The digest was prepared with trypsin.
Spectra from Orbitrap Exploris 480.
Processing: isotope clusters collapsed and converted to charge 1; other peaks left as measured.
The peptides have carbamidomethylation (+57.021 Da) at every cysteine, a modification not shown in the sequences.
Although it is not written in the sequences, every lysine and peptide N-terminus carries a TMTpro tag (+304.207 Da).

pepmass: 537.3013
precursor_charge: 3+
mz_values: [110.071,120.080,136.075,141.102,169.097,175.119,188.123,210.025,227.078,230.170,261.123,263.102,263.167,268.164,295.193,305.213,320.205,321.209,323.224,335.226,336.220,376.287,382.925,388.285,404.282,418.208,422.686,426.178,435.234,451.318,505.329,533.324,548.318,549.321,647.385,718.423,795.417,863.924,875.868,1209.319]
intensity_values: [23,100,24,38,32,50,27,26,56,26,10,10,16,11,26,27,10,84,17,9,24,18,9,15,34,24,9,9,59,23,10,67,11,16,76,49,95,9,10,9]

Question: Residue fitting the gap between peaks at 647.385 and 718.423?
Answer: The spacing of 71.038 matches alanine (A), whose residue mass is 71.037.

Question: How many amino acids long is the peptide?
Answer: Its length is 11 residues.

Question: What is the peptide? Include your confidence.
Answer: VEFDPAVIPYR
Est. probability: 99%

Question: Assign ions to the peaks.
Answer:
120.080,Imm-F
136.075,Imm-Y
141.102,internal PA-CO
169.097,internal PA
175.119,y(1)
261.123,internal PY
263.102,internal FD
268.164,internal PAV
305.213,whole tag
376.287,a(1)
404.282,b(1)
418.208,y(3)-NH3
435.234,y(3)
505.329,a(2)
533.324,b(2)
548.318,y(4)
647.385,y(5)
718.423,y(6)
795.417,b(4)